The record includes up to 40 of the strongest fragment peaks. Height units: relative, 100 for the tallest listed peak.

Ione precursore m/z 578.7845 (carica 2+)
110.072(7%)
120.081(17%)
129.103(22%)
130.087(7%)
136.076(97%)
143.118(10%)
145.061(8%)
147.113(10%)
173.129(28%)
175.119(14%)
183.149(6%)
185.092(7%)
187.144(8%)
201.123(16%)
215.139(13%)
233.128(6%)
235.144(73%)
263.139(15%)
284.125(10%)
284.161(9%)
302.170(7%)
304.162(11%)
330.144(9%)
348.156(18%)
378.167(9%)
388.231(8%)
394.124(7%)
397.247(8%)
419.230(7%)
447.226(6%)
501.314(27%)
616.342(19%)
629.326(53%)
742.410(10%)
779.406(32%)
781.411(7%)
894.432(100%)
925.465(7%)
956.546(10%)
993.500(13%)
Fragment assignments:
m/z 175.119: y1 +R
m/z 388.231: y3 +VN
m/z 501.314: y4 +I
m/z 616.342: y5 +D
m/z 779.406: y6 +Y
m/z 894.432: y7 +D
m/z 993.500: y8 +V
m/z 263.139: b2 +YV
m/z 378.167: b3 +D
m/z 235.144: a2
m/z 394.124: int. DYD
m/z 136.076: imm(Y)
Top candidate: YVDYDIVNR
Probability: 99%
Modifications: none
Elemental formula: C52H77N13O17
Monoisotopic mass: 1155.5560 Da
Mass error: -1.4 ppm
Matched intensity: 55%
Backbone bonds with an ion: 7 of 8
Measured neutral mass: 1155.554 Da
Residues the ladder does not order: V7-N8

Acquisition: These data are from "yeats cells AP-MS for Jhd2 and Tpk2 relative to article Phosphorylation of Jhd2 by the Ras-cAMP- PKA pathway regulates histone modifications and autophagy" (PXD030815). Species: Saccharomyces cerevisiae. The study asks how glucose availability, via the Ras-cAMP-PKA pathway, regulates histone H3K4 trimethylation through phosphorylation of the demethylase Jhd2 by the PKA subunit Tpk2. Affinity purification-mass spectrometry of tagged Jhd2 and Tpk2 from yeast was used to find interacting proteins and to map Jhd2 phosphorylation sites (S321, S340). Conditions of this sample: material: affinity-purified protein complexes from cell lysate; medium: YPD rich medium; time: grown to OD600 1.0; extract: anti-FLAG or IgG bead affinity purification, on-bead trypsin digest. Peptides were produced with trypsin as the protease. Spectra were recorded on Q Exactive HF using HCD fragmentation.